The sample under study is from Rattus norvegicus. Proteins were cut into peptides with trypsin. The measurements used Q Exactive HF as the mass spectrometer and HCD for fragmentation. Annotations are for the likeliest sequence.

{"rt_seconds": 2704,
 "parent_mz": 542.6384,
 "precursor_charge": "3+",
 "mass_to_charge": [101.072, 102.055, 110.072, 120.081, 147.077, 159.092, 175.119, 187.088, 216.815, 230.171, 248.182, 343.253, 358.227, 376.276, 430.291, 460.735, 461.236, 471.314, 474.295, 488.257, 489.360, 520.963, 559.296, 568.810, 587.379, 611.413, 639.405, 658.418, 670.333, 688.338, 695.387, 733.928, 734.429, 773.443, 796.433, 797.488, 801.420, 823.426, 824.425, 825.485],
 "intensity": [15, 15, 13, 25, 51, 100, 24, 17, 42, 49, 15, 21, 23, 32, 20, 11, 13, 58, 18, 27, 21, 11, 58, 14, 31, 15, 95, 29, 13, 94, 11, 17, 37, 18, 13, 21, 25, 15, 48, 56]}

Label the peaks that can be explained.
| m/z | ion |
|---|---|
| 175.119 | y1 +R |
| 488.257 | y4 +ANQ |
| 559.296 | y5 +A |
| 688.338 | y6 +E |
| 801.420 | y7 +I |
| 358.227 | b1 +(+229.16)-Q |
| 471.314 | b2 +L |
| 639.405 | b4 +PA |
| 825.485 | b5 +W |
| 670.333 | y6-H2O |
| 611.413 | a4 |
| 797.488 | a5 |
| 101.072 | immonium Q |
| 102.055 | immonium E |
| 159.092 | immonium W |
| 230.171 | whole tag |

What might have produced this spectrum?
- (+229.16)-QLPAWIEAANQR, probability 99%